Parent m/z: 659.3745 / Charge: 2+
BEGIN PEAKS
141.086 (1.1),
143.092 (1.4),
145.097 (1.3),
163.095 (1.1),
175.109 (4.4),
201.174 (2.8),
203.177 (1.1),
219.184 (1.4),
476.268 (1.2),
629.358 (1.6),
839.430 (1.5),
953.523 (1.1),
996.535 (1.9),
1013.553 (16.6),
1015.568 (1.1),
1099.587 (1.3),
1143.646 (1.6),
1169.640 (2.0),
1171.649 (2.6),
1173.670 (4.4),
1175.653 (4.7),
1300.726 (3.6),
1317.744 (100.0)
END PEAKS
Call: no peptide assigned
Precursor neutral mass: 1316.734 Da

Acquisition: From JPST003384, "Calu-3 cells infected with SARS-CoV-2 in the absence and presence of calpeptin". The sample material stems from Homo sapiens. Sample details: strain: Calu-3; material: cells. The digest was prepared with trypsin. MS used: TripleTOF 5600.